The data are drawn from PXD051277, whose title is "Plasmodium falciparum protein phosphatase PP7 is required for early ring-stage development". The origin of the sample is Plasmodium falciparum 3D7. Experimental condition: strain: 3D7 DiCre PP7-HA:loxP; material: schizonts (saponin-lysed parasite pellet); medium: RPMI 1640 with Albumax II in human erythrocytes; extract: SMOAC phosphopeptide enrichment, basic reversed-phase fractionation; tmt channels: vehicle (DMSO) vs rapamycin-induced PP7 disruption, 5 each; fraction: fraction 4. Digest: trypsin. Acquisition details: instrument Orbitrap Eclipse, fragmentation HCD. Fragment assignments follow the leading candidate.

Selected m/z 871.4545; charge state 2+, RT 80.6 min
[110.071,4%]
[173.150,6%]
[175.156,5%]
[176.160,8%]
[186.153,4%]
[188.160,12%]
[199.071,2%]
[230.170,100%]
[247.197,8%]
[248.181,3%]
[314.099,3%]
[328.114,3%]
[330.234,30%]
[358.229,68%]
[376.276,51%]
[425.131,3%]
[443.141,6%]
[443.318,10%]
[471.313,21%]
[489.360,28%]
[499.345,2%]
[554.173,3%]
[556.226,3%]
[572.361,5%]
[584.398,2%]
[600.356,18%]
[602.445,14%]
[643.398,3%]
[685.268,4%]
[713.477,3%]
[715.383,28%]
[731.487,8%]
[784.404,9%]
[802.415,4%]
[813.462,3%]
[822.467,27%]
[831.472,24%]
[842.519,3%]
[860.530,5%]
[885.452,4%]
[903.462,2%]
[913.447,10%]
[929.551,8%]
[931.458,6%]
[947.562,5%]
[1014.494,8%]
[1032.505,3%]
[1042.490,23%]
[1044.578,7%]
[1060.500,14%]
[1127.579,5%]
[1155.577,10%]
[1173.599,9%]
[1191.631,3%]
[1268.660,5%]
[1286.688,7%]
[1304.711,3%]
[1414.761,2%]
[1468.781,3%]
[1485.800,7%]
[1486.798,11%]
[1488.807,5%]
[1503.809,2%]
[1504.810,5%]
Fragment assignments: 376.276 (y1 +K(tmt)), 489.360 (y2 +I), 602.445 (y3 +I), 731.487 (y4 +E), 860.530 (y5 +E), 358.229 (b1 +(tmt)-Q), 471.313 (b2 +I), 600.356 (b3 +E), 715.383 (b4 +D), 713.477 (y4-H2O), 842.519 (y5-H2O), 929.551 (y6-H3PO4), 1044.578 (y7-H3PO4), 784.404 (b5-H3PO4), 913.447 (b6-H3PO4), 1042.490 (b7-H3PO4), 1155.577 (b8-H3PO4), 1268.660 (b9-H3PO4), 330.234 (a1), 443.318 (a2), 572.361 (a3), 822.467 (p-H3PO4++), 230.170 (cleaved tag)
Potential peptides: {"(tmt)-QIEDS(ph)EEIIK(tmt)": "99%"}
Chemical formula: C67[13C]8H127N14[15N]2O28P | Calculated monoisotopic mass: 1740.8952 Da | Precursor error: -0.5 ppm | Backbone bonds with an ion: 9 of 9 | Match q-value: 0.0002 | Species: Plasmodium falciparum | Residues whose order the peaks leave open: none